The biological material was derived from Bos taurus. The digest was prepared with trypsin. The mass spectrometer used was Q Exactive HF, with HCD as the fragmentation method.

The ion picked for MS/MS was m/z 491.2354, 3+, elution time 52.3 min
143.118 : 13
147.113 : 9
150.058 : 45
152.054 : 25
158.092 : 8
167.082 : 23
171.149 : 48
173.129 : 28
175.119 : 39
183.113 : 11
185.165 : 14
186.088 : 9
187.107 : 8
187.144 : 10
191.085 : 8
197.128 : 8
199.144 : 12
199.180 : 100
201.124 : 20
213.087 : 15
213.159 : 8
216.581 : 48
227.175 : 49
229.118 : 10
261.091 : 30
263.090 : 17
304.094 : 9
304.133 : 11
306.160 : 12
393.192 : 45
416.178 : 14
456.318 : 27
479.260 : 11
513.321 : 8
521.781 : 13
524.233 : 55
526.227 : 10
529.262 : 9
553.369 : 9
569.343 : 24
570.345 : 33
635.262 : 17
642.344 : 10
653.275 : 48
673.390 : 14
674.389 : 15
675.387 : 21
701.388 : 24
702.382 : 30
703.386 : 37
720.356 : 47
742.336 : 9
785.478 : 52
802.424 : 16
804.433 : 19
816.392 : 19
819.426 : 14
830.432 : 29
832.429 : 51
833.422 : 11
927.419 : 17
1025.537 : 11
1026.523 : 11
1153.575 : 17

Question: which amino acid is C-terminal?
The residue is arginine (R).

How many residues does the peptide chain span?
Residue count: 12.

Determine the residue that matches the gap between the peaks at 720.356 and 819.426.
The difference is 99.070, which corresponds to valine (V), residue mass 99.068.

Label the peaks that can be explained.
y1 at 175.119, y2 at 306.160, y3 at 393.192, y4 at 524.233, y5 at 653.275, b6 at 720.356, b7 at 819.426, y1-NH3 at 158.092, y5-H2O at 635.262

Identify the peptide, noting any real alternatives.
1) KLSEFDVEMSMR: 0.99

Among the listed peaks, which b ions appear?
b6 and b7.

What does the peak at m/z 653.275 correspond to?
m/z 653.275 is y5: the last 5 residues (EMSMR), charge 1+.

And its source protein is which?
Thimet oligopeptidase (THOP1, Q1JPJ8), residues 104 to 115.